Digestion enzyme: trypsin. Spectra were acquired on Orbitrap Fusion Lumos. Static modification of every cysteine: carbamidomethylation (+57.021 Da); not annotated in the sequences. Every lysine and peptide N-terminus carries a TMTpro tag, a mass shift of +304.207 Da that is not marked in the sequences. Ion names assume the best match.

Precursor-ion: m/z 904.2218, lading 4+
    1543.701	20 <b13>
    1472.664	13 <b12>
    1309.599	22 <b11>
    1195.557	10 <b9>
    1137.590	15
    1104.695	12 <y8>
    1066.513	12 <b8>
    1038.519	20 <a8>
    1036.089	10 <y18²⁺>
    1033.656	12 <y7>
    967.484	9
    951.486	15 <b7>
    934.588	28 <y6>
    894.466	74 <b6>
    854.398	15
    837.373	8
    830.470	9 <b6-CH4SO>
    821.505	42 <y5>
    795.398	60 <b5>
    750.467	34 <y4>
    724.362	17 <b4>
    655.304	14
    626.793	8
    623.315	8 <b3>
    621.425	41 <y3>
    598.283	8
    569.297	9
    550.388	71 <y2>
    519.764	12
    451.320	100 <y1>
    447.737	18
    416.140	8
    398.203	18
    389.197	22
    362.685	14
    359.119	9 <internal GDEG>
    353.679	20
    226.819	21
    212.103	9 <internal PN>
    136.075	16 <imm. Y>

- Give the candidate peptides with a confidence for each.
  GM[+15.9949]NTAVGDEGGYAPNLGSNAEALAVIAEAVK
Certainty: 99%

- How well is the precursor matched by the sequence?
  From the calculated m/z, 904.2220, an error of -0.3 ppm follows.

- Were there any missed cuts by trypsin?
  No missed cleavages.